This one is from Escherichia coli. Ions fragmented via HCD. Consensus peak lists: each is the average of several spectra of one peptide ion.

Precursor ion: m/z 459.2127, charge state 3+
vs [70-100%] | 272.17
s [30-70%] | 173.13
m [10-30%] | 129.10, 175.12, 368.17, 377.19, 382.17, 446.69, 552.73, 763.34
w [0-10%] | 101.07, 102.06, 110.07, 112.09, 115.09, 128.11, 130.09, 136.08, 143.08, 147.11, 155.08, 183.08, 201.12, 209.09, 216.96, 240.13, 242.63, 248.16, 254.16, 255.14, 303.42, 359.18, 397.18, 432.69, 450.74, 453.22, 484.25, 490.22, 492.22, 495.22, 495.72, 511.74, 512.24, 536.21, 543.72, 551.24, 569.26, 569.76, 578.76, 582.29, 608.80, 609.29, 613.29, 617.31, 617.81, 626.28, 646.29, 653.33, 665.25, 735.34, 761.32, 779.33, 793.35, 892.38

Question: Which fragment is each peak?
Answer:
102.06 imm E
110.07 imm H
112.09 imm R-NH3
155.08 a2
175.12 y1
183.08 b2
242.63 y4++
254.16 y2-H2O
255.14 y2-NH3
272.17 y2
382.17 b7++
446.69 b8++
484.25 y4
495.22 b9++
495.72 b9++ iso1
543.72 b10-H2O++
551.24 b5-H2O
552.73 b10++
569.26 b5
613.29 y5
626.28 b6
735.34 a7
763.34 b7
892.38 b8

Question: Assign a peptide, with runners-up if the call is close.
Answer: Q(-17.03)AEKEGHEPDPR
Confidence: 99%

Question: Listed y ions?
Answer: y1, y2, y4 and y5.

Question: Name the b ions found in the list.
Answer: b2, b5, b6, b7, b8, b9 and b10.

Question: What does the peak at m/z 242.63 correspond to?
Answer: Ion y4++ is the peak at m/z 242.63: the last 4 residues (PDPR), charge 2+.